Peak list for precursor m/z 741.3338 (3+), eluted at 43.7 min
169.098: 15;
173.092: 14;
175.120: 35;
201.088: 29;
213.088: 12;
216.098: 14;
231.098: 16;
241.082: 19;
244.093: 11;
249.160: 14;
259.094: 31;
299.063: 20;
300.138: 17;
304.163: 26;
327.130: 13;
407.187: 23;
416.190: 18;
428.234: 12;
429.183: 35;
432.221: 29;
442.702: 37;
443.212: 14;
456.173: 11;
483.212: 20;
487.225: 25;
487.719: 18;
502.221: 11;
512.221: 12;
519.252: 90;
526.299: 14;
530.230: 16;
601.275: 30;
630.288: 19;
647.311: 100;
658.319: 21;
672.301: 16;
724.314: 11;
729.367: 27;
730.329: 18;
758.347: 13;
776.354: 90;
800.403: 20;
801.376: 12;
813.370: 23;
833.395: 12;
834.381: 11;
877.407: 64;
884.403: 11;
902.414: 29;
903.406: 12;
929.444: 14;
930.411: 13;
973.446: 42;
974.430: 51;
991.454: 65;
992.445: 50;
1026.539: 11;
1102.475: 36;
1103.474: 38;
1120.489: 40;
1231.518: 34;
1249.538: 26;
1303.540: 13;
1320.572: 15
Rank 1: [Acetyl]-MKPAMETAAEENTEQSQER
Match probability: 99%
Elemental formula: C88H144N26O37S2; Theoretical neutral mass: 2220.9627 Da; Cleavages seen: 14 of 18; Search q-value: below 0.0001
Fragment matches: 647.311 -> y5, 519.252 -> y4, 776.354 -> y6, 991.454 -> y8, 877.407 -> y7, 974.430 -> y8-NH3, 973.446 -> b9, 1120.489 -> y9, 1103.474 -> y9-NH3, 442.702 -> b8-H2O++, 1102.475 -> b10, 175.120 -> y1, 429.183 -> int PAME, 1231.518 -> b11, 259.094 -> int EE, 601.275 -> b5, 201.088 -> int AE, 432.221 -> y3, 902.414 -> b8, 1249.538 -> y10, 304.163 -> y2, 487.225 -> b9++, 813.370 -> b7-H2O, 407.187 -> b7-H2O++, 241.082 -> int EE-H2O, 630.288 -> y5-NH3, 730.329 -> b6, 487.719 -> y8-NH3++, 416.190 -> b7++, 300.138 -> int PAM, 231.098 -> int ET, 530.230 -> int PAMET, 1320.572 -> y11, 169.098 -> int PA, 173.092 -> int TA, 216.098 -> int NT, 758.347 -> y6-H2O, 1303.540 -> y11-NH3, 213.088 -> int ET-H2O, 428.234 -> int KPAM, 884.403 -> b8-H2O, 244.093 -> int EN, 502.221 -> y4-NH3

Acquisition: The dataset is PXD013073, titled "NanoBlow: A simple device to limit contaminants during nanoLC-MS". organism=Mus musculus. Sample conditions: material: brain tryptic digest; dose: 100 ng peptide injected. The enzyme used for digestion was trypsin. Measured on Q Exactive (HCD).